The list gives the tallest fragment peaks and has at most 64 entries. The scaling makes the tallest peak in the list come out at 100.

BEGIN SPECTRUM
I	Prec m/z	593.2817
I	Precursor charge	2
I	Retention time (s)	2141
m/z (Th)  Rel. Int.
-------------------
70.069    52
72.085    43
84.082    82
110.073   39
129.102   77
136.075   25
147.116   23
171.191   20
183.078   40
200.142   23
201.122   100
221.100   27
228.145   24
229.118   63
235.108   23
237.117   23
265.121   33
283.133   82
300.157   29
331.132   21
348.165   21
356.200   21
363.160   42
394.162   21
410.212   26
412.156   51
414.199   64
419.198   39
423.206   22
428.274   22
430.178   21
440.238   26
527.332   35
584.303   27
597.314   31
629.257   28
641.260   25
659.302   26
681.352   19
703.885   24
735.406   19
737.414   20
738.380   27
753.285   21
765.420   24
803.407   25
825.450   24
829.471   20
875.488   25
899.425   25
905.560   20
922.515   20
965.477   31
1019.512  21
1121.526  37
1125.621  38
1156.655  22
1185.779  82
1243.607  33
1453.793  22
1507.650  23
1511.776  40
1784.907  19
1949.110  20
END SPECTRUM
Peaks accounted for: 136.075 = Y immonium, 201.122 = a2, 229.118 = b2, 265.121 = y2-H2O, 283.133 = y2, 300.157 = b3, 412.156 = y3-H2O, 414.199 = b4, 584.303 = b6, 641.260 = y6-H2O, 738.380 = b8-H2O
Candidate sequences:
* VEANLGTAM(+15.99)TY (firm)
Mods: oxidation on M9; Molecular formula: C50H80N12O19S; Monoisotopic mass: 1184.5383 Da; Explained intensity: 25%; Backbone bonds with an ion: 5 of 10; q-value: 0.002; Species: Homo sapiens; Neutral mass: 1184.549 Da

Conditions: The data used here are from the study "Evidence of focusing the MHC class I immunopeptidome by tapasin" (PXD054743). The sample derives from Homo sapiens. Sample details: strain: LCL 721.220; material: B-lymphoblast cell line; genotype: HLA-B*44:02 with tapasin; extract: MHC class I immunoaffinity purified peptides, acid eluted; fraction: 5. Protease: none. Instrument: TripleTOF 5600.